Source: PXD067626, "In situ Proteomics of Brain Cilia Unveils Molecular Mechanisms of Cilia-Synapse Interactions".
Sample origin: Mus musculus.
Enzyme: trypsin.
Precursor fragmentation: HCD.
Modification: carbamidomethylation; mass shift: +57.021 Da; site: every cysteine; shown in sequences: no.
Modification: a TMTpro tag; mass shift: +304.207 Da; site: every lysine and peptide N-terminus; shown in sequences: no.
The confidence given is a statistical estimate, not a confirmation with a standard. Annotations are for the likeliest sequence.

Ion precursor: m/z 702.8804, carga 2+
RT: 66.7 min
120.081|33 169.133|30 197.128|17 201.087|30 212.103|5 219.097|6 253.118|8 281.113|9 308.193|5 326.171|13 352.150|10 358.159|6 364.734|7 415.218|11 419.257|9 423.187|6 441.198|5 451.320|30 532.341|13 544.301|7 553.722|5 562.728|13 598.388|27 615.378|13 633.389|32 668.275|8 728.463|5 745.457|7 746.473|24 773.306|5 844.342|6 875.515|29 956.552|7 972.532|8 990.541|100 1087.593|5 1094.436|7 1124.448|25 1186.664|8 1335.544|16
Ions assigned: y2 +EA (219.097), y4 +PV (415.218), b1 +N (419.257), b2 +L (532.341), b3 +T (633.389), b4 +I (746.473), b5 +E (875.515), b6 +D (990.541), b7 +P (1087.593), b8 +V (1186.664), y2-H2O (201.087), b3-H2O (615.378), b4-H2O (728.463), b6-H2O (972.532), int(PV-CO) (169.133), int(PV) (197.128), int(PVE) (326.171), int(IED) (358.159), int(EDPV) (441.198)
Candidates:
1. NLTIEDPVEA 0.99
Modifications: only the fixed ones
Molecular formula: C55[13C]7H102N12[15N]2O22
Matched intensity: 60%
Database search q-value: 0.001
Protein: Regulator of G-protein signaling 7 (Rgs7, O54829)
Residues: 69-78
Precursor neutral mass: 1403.746 Da
Peptide ends: one end was not made by the enzyme
Stretches of unproven order: E9-A10